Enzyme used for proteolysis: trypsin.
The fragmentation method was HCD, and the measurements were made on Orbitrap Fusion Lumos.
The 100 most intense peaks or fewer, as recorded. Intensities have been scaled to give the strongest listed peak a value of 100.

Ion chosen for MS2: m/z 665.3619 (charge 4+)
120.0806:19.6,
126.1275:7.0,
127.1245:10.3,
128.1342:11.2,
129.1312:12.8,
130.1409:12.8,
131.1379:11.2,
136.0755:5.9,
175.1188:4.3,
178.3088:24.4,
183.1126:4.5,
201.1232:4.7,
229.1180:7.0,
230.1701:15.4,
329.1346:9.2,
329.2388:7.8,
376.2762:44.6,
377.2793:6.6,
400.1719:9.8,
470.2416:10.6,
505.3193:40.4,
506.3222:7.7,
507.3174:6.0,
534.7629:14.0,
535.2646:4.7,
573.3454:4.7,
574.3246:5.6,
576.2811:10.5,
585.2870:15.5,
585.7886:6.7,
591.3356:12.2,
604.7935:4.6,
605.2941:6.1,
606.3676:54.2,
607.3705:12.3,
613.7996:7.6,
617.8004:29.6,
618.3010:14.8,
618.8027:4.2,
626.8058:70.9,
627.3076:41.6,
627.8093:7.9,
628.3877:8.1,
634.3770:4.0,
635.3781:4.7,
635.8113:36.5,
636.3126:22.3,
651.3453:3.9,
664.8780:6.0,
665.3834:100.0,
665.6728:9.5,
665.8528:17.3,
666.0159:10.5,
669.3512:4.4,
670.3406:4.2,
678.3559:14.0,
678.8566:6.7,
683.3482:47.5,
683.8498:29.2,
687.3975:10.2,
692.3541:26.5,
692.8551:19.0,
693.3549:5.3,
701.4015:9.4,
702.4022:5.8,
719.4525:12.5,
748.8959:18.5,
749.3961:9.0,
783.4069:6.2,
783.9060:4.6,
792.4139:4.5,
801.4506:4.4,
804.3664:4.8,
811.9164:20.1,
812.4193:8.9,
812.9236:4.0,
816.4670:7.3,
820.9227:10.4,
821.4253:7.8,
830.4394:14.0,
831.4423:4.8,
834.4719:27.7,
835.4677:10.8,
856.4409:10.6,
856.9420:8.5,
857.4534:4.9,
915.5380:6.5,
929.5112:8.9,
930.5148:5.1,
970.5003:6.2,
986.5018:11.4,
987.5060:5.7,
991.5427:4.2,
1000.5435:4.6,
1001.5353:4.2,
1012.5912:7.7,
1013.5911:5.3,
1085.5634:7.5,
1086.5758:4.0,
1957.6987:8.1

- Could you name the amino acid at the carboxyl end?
  The residue is lysine (K).

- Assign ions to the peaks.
  376.2762 y1, 505.3193 y2, 606.3676 y3, 719.4525 y4, 834.4719 y5, 470.2416 b7++, 534.7629 b8++, 585.2870 b9++, 635.8113 b10++, 692.3541 b11++, 748.8959 b12++, 792.4139 b13++, 820.9227 b14++, 856.4409 b15++, 970.5003 b17++, 816.4670 y5-H2O, 576.2811 b9-H2O++, 626.8058 b10-H2O++, 683.3482 b11-H2O++, 783.4069 b13-H2O++, 811.9164 b14-H2O++, 183.1126 int(IS-H2O), 201.1232 int(IS), 229.1180 int(LD), 230.1701 whole tag, 126.1275 reporter ion, 127.1245 reporter ion, 128.1342 reporter ion, 129.1312 reporter ion, 130.1409 reporter ion, 131.1379 reporter ion, 377.2793 y1 iso1, 506.3222 y2 iso1, 535.2646 b8++ iso1, 585.7886 b9++ iso1, 607.3705 y3 iso1, 627.3076 b10-H2O++ iso1, 627.8093 b10-H2O++ iso2, 636.3126 b10++ iso1, 683.8498 b11-H2O++ iso1, 692.8551 b11++ iso1, 693.3549 b11++ iso2, 749.3961 b12++ iso1, 783.9060 b13-H2O++ iso1, 812.4193 b14-H2O++ iso1, 812.9236 b14-H2O++ iso2, 821.4253 b14++ iso1, 835.4677 y5 iso1, 856.9420 b15++ iso1

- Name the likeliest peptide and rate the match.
  1. [TMT6plex]-GGELTHDETTIISGALDLTEK[TMT6plex]	0.99

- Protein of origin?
  DUF21 domain-containing protein At4g14230 (CBSDUF2, Q4V3C7), residues 205 to 225; it is shared, with other genes numbering 2.

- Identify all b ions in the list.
  b7, b8, b9, b10, b11, b12, b13, b14, b15 and b17.